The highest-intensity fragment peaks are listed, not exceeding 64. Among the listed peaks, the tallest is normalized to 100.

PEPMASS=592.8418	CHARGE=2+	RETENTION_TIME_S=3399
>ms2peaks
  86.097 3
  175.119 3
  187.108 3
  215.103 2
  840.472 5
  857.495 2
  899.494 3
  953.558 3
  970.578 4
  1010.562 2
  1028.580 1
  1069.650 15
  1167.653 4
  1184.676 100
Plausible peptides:
1. DVIGNEILRR	90%
Chemical formula: C50H89N17O16
Calculated mass: 1183.6673 Da
Cleavages seen: 4 of 9
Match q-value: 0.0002
From protein: CAP-Gly domain-containing linker protein 3 (CLIP3, Q96DZ5)
Protein positions: 97-106
Precursor neutral mass: 1183.669 Da
Fragment matches:
  175.119 y1
  857.495 y7
  970.578 y8
  1069.650 y9
  215.103 b2
  1010.562 b9
  840.472 y7-NH3
  953.558 y8-NH3
  187.108 a2
  1184.676 prec
  86.097 immonium L/I

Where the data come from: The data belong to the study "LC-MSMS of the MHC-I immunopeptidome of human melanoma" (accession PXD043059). The sample material stems from Homo sapiens. Sample conditions: extract: MHC class I immunoprecipitated peptides. The peptides under study were measured in the absence of a protease digestion step. Mass spectrometer: orbitrap.